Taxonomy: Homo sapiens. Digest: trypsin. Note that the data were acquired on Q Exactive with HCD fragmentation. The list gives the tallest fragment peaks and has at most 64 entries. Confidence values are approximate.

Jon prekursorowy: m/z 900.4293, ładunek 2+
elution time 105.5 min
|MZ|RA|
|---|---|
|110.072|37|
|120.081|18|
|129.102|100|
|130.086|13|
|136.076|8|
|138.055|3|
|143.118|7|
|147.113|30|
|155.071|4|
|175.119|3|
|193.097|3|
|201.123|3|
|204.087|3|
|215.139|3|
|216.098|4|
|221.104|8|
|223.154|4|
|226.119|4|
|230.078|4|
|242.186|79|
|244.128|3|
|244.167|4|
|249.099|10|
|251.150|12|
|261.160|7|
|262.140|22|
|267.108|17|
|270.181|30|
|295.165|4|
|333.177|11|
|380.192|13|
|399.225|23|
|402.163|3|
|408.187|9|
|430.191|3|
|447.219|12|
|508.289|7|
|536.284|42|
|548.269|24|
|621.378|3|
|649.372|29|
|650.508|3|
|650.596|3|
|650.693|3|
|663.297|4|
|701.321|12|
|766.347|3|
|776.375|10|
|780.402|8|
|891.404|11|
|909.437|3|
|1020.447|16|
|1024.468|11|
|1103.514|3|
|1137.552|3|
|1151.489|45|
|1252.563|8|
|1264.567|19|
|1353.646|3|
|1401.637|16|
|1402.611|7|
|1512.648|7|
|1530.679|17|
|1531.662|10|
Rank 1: [Carbamidomethyl]-VIEHIMEDLDTNADK
Reliability: likely, 70%
Matched peaks: 147.113 y1+ | 262.140 y2+ | 333.177 y3+ | 447.219 y4+ | 548.269 y5+ | 663.297 y6+ | 776.375 y7+ | 891.404 y8+ | 1020.447 y9+ | 1151.489 y10+ | 1264.567 y11+ | 1401.637 y12+ | 701.321 y12++ | 1530.679 y13+ | 270.181 b2+ | 399.225 b3+ | 536.284 b4+ | 649.372 b5+ | 780.402 b6+ | 909.437 b7+ | 1024.468 b8+ | 1137.552 b9+ | 1252.563 b10+ | 1353.646 b11+ | 130.086 y1-NH3+ | 244.128 y2-H2O+ | 430.191 y4-NH3+ | 1512.648 y13-H2O+ | 129.102 a1+ | 242.186 a2+ | 508.289 a4+ | 216.098 int(TN) | 223.154 int(HI-CO) | 249.099 int(EH-H2O) | 251.150 int(HI) | 267.108 int(EH) | 380.192 int(IEH) | 402.163 int(DTNA) | 110.072 imm. H